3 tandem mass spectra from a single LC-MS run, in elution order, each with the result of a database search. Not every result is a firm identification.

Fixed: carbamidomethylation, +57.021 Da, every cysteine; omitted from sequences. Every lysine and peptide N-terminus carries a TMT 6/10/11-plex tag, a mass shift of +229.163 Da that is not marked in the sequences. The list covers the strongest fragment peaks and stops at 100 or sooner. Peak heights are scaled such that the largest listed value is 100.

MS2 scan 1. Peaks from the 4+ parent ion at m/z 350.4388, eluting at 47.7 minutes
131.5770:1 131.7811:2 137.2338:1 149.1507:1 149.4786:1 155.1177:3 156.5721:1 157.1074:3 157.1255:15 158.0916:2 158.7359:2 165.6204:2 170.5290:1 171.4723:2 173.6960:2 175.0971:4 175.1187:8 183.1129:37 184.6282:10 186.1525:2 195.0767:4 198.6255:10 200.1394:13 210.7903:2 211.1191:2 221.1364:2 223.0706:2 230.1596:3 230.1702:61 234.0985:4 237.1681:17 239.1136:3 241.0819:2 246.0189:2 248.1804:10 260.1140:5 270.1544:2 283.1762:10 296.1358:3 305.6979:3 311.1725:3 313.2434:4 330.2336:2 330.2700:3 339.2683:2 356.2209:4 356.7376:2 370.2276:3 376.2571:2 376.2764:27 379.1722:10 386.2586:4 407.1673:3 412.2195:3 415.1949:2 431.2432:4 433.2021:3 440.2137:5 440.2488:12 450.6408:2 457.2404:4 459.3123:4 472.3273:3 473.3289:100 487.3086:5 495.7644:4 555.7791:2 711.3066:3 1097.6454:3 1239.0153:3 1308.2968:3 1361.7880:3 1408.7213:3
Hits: no peptide assigned

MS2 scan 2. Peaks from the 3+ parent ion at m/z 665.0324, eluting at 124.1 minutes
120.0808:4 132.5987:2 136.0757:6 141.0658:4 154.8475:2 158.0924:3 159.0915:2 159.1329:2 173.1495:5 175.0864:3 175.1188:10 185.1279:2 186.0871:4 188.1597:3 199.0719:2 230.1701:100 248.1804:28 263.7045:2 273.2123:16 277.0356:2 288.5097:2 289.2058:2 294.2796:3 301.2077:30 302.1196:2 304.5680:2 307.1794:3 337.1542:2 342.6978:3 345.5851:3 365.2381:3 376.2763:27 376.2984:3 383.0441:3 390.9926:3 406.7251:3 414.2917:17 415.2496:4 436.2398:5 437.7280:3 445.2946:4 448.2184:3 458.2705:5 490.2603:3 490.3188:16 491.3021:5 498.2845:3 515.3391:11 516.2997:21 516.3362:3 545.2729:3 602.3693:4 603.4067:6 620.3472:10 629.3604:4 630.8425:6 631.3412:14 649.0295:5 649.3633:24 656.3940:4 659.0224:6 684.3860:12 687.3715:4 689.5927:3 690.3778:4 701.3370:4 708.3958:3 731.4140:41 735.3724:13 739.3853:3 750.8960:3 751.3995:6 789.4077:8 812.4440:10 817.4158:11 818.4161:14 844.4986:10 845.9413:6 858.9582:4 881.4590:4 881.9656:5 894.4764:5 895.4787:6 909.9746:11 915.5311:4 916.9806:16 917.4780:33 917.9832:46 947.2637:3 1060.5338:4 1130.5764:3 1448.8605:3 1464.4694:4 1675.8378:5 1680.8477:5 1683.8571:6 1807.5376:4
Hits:
* GQTPAQAETNYLNK [80%]
Peak identities: 376.2763 [y1], 490.3188 [y2], 603.4067 [y3], 739.3853 [y11(2+)], 415.2496 [b2], 516.2997 [b3], 684.3860 [b5], 812.4440 [b6], 498.2845 [b3-18], 656.3940 [a5], 659.0224 [precursor-18(3+)], 136.0757 [imm(Y)], 230.1701 [intact tag]

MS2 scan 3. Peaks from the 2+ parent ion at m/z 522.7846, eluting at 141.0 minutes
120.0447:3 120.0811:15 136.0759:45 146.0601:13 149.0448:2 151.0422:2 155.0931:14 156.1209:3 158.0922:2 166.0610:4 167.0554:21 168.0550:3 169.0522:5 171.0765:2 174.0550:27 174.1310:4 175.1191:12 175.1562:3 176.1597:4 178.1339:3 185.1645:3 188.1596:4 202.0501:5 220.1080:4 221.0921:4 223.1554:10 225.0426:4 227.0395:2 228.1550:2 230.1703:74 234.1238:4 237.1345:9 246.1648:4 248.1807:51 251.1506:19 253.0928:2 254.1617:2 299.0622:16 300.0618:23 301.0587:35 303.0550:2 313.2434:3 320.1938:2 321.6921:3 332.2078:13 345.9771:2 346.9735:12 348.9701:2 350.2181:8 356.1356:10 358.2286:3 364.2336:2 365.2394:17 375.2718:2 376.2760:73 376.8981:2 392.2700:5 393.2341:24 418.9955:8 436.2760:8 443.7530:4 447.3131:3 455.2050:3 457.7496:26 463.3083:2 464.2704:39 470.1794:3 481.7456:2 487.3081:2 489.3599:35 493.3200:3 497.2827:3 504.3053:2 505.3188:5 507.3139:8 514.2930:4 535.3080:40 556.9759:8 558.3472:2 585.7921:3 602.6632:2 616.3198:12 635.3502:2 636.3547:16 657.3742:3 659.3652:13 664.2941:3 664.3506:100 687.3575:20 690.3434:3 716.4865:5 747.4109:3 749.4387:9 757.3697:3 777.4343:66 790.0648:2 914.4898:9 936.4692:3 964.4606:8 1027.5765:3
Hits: no reliable match

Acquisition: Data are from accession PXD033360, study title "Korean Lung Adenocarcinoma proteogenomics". Origin (species): Homo sapiens. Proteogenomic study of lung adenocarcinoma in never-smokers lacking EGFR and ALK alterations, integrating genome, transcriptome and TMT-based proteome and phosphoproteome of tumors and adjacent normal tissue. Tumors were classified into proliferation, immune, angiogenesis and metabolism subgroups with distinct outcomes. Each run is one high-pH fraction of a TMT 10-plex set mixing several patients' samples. Conditions of this sample: material: lung tissue; clinical group: never-smoker lung adenocarcinoma without EGFR or ALK alteration; extract: tryptic peptides, high-pH reversed-phase fraction, global proteome; fraction: 13. Protease for the digest: trypsin. Instrument: Q Exactive; fragmentation: HCD.